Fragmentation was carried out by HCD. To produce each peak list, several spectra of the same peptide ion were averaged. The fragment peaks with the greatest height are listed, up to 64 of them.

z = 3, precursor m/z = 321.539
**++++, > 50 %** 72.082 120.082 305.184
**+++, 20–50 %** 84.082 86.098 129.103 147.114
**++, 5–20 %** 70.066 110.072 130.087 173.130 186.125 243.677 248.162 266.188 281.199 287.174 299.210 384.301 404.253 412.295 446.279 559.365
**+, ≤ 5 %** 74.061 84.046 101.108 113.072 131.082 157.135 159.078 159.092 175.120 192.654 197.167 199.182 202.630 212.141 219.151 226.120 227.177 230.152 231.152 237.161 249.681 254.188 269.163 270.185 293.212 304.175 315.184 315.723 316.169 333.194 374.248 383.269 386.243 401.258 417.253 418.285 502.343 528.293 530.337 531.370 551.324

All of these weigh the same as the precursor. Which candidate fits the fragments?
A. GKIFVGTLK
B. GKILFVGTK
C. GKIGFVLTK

B
Count of matched b and y ions: 5 for A, 11 for B and 5 for C.

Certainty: very strong, 99%
Matched peaks: 72.082 is immonium V; 74.061 is y1++; 84.082 is immonium K-NH3; 86.098 is immonium L/I; 101.108 is immonium K; 120.082 is immonium F; 129.103 is y1-H2O; 130.087 is y1-NH3; 131.082 is int. GT-CO; 147.114 is y1; 159.078 is int. GT; 186.125 is b2; 199.182 is int. IL-CO; 202.630 is y4++; 227.177 is int. IL; 230.152 is y2-H2O; 248.162 is y2; 281.199 is b3-H2O; 287.174 is y3-H2O; 299.210 is b3; 305.184 is y3; 374.248 is int. ILF; 384.301 is a4; 386.243 is y4-H2O; 404.253 is y4; 412.295 is b4; 417.253 is int. LFVG; 502.343 is int. KILF; 531.370 is a5; 551.324 is y5; 559.365 is b5